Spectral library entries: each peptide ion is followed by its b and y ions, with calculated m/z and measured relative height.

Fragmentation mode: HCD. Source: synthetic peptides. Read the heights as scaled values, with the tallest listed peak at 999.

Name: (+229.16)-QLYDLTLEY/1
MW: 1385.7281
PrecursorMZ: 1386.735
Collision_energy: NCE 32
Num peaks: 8
358.229 280 b1
471.313 260 b2
634.376 190 b3
749.403 999 b4
862.487 380 b5
963.535 450 b6
1076.619 190 b7
1205.661 270 b8

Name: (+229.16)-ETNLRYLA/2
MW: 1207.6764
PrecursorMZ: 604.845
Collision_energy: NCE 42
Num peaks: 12
203.139 150 y2
359.213 350 b1
422.248 579 b5++
460.260 270 b2
503.780 130 b6++
522.303 80 y4
560.322 50 b7++
574.303 999 b3
635.388 70 y5
687.387 370 b4
749.430 70 y6
850.478 300 y7

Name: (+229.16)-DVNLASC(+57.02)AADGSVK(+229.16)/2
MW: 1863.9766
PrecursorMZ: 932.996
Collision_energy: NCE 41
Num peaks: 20
345.197 999 b1
376.276 450 y1
444.266 320 b2
475.344 140 y2
558.308 859 b3
562.376 70 y3
619.398 410 y4
671.393 340 b4
734.425 90 y5
742.430 240 b5
805.462 60 y6
829.462 80 b6
876.499 50 y7
989.492 50 b7
1036.529 30 y8
1060.529 30 b8
1123.562 40 y9
1131.567 20 b9
1194.599 30 y10
1246.594 40 b10

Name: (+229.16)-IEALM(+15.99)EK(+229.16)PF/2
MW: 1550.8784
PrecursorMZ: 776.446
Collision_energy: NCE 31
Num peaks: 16
263.139 120 y2
343.254 400 b1
472.297 493 b2
543.334 426 b3
620.397 333 y3
645.381 999 b7++
656.418 440 b4
693.907 80 b8++
749.440 226 y4
803.453 93 b5
896.475 107 y5
932.496 226 b6
1009.559 93 y6
1080.596 146 y7
1209.639 200 y8
1289.754 27 b7

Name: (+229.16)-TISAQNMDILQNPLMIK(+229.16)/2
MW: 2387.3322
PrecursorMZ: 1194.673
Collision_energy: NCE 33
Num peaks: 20
331.218 350 b1
376.276 869 y1
444.302 390 b2
489.360 440 y2
531.334 330 b3
602.371 280 b4
620.400 460 y3
730.430 330 b5
830.537 999 y5
844.473 190 b6
944.580 519 y6
975.513 230 b7
1072.639 320 y7
1090.540 649 b8
1185.723 559 y8
1203.624 509 b9
1298.807 180 y9
1316.708 330 b10
1444.767 320 b11
1558.810 280 b12

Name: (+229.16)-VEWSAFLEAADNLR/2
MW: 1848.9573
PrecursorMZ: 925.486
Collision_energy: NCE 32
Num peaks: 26
175.119 330 y1
288.203 80 y2
329.239 609 b1
402.246 999 y3
458.281 779 b2
517.273 90 y4
588.310 70 y5
644.361 300 b3
659.347 410 y6
731.393 240 b4
788.390 140 y7
802.430 350 b5
901.474 160 y8
949.498 420 b6
1048.542 180 y9
1062.582 230 b7
1119.579 200 y10
1191.625 330 b8
1206.611 350 y11
1262.662 120 b9
1333.699 80 b10
1392.691 350 y12
1448.726 290 b11
1521.733 380 y13
1562.769 60 b12
1675.853 70 b13

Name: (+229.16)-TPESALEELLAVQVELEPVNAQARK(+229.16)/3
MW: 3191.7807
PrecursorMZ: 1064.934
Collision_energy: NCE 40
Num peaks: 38
302.211 10 y3++
331.218 300 b1
376.276 170 y1
458.780 20 y6++
508.314 10 y7++
532.377 30 y2
556.841 320 y8++
557.313 150 b3
603.414 50 y3
621.362 40 y9++
644.345 160 b4
677.904 60 y10++
715.382 629 b5
731.473 30 y4
742.425 40 y11++
791.959 30 y12++
802.510 60 y5
828.466 529 b6
855.989 40 y13++
905.523 30 y14++
916.553 80 y6
941.041 30 y15++
957.509 400 b7
1015.621 40 y7
1086.552 999 b8
1112.674 929 y8
1199.636 490 b9
1241.716 250 y9
1312.720 170 b10
1354.800 220 y10
1383.757 140 b11
1482.825 50 b12
1483.843 260 y11
1582.911 140 y12
1610.884 10 b13
1710.970 100 y13
1810.038 40 y14
1881.076 40 y15